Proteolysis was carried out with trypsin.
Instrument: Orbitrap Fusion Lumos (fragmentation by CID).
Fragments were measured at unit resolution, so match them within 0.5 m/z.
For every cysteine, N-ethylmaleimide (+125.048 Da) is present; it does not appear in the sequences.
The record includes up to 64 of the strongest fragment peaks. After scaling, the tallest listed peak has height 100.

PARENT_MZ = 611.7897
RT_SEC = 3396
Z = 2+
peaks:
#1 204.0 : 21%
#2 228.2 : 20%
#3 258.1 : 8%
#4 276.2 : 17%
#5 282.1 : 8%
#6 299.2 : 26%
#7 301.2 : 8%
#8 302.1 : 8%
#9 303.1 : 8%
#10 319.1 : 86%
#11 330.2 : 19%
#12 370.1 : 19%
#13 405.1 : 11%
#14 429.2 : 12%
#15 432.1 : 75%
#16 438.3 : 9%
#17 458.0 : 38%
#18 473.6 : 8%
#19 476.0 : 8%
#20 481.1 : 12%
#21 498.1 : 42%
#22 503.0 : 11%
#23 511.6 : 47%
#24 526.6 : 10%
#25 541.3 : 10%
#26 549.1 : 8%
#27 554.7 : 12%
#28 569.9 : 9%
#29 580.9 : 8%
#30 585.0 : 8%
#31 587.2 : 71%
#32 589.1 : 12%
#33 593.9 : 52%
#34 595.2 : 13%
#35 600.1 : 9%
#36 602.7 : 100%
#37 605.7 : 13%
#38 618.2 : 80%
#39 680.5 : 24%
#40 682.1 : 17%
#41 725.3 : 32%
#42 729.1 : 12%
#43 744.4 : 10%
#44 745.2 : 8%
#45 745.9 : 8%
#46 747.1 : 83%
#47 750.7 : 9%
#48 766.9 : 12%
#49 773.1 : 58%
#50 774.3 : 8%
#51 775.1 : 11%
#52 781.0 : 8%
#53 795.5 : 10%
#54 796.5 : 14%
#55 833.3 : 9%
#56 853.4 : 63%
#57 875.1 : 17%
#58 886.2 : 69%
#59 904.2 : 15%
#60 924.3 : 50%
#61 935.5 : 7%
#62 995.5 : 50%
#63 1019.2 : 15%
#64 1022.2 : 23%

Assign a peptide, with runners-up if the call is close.
1. EAFQEWIDGK (0.99)

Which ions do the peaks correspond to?
204.0 is y2, 319.1 is y3, 432.1 is y4, 438.3 is y7²⁺, 458.0 is b4-H2O, 476.0 is b4, 511.6 is y8²⁺, 587.2 is b5-H2O, 602.7 is precursor-H2O²⁺, 618.2 is y5, 747.1 is y6, 886.2 is b7-H2O, 904.2 is b7, 1019.2 is b8, 1022.2 is y8

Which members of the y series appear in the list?
y2, y3, y4, y5, y6, y7 and y8.

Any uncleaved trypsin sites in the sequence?
None.